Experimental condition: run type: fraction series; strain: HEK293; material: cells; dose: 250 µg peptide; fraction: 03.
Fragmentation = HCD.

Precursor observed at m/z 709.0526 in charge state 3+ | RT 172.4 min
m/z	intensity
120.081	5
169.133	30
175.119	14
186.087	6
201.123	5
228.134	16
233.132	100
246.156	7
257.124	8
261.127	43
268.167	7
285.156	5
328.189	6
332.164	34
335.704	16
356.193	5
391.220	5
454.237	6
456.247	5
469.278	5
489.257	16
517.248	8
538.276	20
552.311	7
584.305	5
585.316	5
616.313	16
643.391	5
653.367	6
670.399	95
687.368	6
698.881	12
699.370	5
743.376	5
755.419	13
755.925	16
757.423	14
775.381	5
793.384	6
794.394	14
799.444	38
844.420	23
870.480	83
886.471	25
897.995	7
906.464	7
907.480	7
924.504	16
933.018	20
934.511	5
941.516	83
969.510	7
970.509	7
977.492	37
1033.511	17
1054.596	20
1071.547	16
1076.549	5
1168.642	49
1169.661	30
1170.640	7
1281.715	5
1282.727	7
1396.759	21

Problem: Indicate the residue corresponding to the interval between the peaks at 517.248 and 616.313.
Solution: Here the gap is 99.065, a match for valine (V) with its residue mass of 99.068.

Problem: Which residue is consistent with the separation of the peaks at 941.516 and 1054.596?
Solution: The gap comes to 113.080. The residue that fits is leucine or isoleucine (L/I), residue mass 113.084.

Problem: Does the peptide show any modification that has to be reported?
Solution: Yes. Mods: oxidation on M1.

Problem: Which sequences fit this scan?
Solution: M[Oxidation]IAGQVLDINLAAEPKVNRG (0.99)

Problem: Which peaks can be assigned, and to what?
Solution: [(186.087, "int. GQ"), (228.134, "int. QV"), (233.132, "a2"), (257.124, "int. AGQ"), (261.127, "b2"), (268.167, "b3-CH4SO"), (285.156, "int. GQV"), (328.189, "int. VLD"), (332.164, "b3"), (335.704, "y6²⁺"), (356.193, "int. AGQV"), (391.220, "y7-H2O²⁺"), (456.247, "int. QVLD"), (517.248, "b5"), (552.311, "b6-CH4SO"), (616.313, "b6"), (653.367, "y6-NH3"), (670.399, "y6"), (698.881, "y13²⁺"), (755.419, "y14²⁺"), (755.925, "y14²⁺+i"), (799.444, "y7"), (844.420, "b8"), (870.480, "y8"), (933.018, "y18²⁺"), (941.516, "y9"), (1054.596, "y10"), (1071.547, "b10"), (1168.642, "y11"), (1281.715, "y12"), (1282.727, "y12+i"), (1396.759, "y13")]

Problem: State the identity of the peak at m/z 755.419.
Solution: mz=755.419; ion=y14²⁺; description=the last 14 residues (LDINLAAEPKVNRG), charge 2+